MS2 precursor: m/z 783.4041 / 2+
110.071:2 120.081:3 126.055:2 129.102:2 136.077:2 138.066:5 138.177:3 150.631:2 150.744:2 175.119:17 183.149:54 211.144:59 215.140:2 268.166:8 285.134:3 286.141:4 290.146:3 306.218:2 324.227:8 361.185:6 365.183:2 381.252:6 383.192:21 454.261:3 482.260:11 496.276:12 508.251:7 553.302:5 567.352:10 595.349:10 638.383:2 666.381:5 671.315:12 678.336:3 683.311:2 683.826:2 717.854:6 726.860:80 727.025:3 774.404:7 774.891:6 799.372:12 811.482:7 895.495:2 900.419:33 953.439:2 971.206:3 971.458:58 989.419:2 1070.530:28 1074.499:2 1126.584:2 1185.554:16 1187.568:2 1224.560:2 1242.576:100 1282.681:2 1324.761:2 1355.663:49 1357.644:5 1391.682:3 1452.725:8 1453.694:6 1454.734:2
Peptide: LPIGDVATQYFADR
Estimated confidence: very high
Formula: C71H108N18O22; Theoretical neutral mass: 1564.7886 Da; Share of listed intensity explained: 91%; Cleavages seen: 13 of 13; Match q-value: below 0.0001; Protein: T-complex protein 1 subunit eta (Cct7, P80313); Residues: 293-306; Observed mass: 1564.794 Da; Order taken from the database: none
Fragment matches: {"1242.576": "y11", "726.860": "y13²⁺", "211.144": "b2", "971.458": "y8", "183.149": "a2", "1355.663": "y12", "900.419": "y7", "1070.530": "y9", "383.192": "PIGD internal", "175.119": "y1", "1185.554": "y10", "671.315": "y5", "496.276": "b5", "799.372": "y6", "482.260": "PIGDV internal", "567.352": "a6", "595.349": "b6", "1452.725": "y13", "268.166": "PIG internal", "324.227": "b3", "508.251": "y4", "774.404": "precursor-H2O²⁺", "381.252": "b4", "774.891": "precursor-NH3²⁺", "717.854": "y13-H2O²⁺", "361.185": "y3", "553.302": "PIGDVA internal", "666.381": "b7", "286.141": "IGD internal", "678.336": "y12²⁺", "120.081": "imm. F", "290.146": "y2", "1391.682": "b13", "1224.560": "y11-H2O", "895.495": "b9", "638.383": "a7", "136.077": "imm. Y", "306.218": "b3-H2O", "953.439": "y8-H2O"}

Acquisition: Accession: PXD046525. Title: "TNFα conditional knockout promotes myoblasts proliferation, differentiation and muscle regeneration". Organism: Mus musculus. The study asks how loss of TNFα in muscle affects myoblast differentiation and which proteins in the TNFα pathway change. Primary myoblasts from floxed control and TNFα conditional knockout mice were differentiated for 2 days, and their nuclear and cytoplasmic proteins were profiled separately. Nuclear/cytoplasmic protein kit extraction, sonication, acetone precipitation, trypsin digestion, DTT/IAA; nanoLC (EASY-nLC 1200, 25 cm C18, 90 min gradient) on Orbitrap Exploris 480 with FAIMS (-45/-65 V), DDA top-25 HCD. Sample conditions: material: primary myoblasts; genotype: floxed control (Tnf flox); time: 2 days differentiation; extract: nuclear protein fraction. The proteins underwent trypsin digestion. MS2 spectra: HCD, acquired on Orbitrap Exploris 480.